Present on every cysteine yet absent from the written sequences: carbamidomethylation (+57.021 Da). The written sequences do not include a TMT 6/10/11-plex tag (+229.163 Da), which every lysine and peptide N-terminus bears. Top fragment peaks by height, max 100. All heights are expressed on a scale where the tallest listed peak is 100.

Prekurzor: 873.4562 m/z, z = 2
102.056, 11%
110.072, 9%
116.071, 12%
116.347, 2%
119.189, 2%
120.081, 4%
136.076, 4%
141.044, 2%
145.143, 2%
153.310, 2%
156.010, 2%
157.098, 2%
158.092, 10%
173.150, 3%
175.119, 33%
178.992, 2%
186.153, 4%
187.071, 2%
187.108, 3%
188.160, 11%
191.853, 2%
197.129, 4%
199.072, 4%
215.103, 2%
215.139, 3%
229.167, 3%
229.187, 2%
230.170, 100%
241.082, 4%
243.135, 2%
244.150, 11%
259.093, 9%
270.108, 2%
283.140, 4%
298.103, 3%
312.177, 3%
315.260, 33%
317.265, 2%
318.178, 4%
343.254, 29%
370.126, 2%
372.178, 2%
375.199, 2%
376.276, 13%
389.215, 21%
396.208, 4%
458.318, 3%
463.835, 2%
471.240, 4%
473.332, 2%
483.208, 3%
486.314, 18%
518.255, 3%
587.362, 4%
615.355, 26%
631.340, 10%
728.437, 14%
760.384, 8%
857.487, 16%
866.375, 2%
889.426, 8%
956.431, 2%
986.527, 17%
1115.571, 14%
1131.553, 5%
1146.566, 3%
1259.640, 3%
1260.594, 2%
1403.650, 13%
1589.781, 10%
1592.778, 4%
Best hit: IE[Methyl]ELEEEIEAE[Methyl]R
Confidence: tentative, 45%
Alternative assignments: IE[Methyl]ELEEELEAE[Methyl]R, tentative, 45%
The I/L forms fit the peaks equally well.
Observed mass: 1744.898 Da
Marked peaks for the leading candidate:
102.06  immonium E
158.09  y1-NH3
175.12  y1
187.11  int(AE[Methyl]-CO)
215.10  int(AE[Methyl])
215.14  int(EL-CO)
230.17  whole tag
241.08  int(EE-H2O)
243.14  int(EL)
259.09  int(EE)
315.26  a1
318.18  y2
343.25  b1
372.18  y6-NH3(2+)
389.22  y3
458.32  a2
486.31  b2
518.26  y4
587.36  a3
615.36  b3
631.34  y5
728.44  b4
760.38  y6
857.49  b5
889.43  y7
986.53  b6
1115.57  b7
1131.55  y9
1260.59  y10
1403.65  y11

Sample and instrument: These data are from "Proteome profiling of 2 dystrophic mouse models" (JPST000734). In terms of species, the sample is from Mus musculus. Sample details: strain: C57BL/6 background; material: tibialis anterior muscle; health: mixed: healthy and Duchenne muscular dystrophy models; time: 16 weeks of age; multiplexed genotypes: wild type, mdx, mdx52 (3 mice each); fraction: IEF fraction 69. Proteins were subjected to digestion with trypsin. Peptides were fragmented with HCD and the spectra were recorded on Q Exactive.